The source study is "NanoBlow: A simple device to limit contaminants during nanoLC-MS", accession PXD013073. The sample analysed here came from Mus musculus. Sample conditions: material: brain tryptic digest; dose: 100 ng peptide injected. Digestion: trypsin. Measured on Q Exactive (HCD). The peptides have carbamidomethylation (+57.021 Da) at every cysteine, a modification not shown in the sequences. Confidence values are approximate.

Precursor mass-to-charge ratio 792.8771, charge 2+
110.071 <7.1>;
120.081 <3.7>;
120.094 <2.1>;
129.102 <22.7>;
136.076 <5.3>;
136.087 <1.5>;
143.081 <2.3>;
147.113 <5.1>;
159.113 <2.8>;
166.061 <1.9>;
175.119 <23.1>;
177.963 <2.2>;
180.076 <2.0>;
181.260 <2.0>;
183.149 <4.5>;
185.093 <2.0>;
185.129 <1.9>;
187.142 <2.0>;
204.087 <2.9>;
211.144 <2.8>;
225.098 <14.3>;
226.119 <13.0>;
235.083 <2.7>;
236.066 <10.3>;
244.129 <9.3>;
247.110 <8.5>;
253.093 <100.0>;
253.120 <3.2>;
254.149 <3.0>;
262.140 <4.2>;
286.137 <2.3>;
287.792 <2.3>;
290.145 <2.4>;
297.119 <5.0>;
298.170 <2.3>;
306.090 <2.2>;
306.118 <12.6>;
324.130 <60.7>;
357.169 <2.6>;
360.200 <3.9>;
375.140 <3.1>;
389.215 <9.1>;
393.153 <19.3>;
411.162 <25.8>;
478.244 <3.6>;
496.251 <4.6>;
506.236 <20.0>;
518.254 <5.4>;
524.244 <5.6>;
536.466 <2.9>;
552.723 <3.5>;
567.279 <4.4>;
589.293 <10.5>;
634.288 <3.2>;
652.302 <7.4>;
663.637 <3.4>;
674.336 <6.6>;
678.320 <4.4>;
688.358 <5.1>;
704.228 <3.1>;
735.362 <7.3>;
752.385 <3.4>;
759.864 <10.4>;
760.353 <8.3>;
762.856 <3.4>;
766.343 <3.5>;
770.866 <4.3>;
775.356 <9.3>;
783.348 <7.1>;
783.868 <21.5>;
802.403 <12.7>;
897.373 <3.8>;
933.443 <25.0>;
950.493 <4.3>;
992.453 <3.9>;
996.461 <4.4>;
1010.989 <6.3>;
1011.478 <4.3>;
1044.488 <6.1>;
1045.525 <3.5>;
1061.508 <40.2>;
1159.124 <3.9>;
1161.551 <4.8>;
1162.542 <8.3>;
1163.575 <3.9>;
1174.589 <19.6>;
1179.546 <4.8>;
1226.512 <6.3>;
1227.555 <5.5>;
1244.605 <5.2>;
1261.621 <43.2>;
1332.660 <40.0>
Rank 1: DHASIQMNVAEVDR, probability 99%
Chemical formula: C64H105N21O24S; Monoisotopic mass: 1583.7362 Da; Mass error: +2.2 ppm; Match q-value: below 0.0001; Observed mass: 1583.740 Da
Peak identities: 175.119 -> y1; 290.145 -> y2; 389.215 -> y3; 518.254 -> y4; 589.293 -> y5; 688.358 -> y6; 802.403 -> y7; 933.443 -> y8; 1061.508 -> y9; 1174.589 -> y10; 1261.621 -> y11; 1332.660 -> y12; 735.362 -> y13++; 253.093 -> b2; 324.130 -> b3; 411.162 -> b4; 524.244 -> b5; 652.302 -> b6; 783.348 -> b7; 996.461 -> b9; 1044.488 -> y9-NH3; 1244.605 -> y11-NH3; 235.083 -> b2-H2O; 306.118 -> b3-H2O; 393.153 -> b4-H2O; 506.236 -> b5-H2O; 634.288 -> b6-H2O; 225.098 -> a2; 496.251 -> a5; 783.868 -> p-H2O++; 110.071 -> immonium H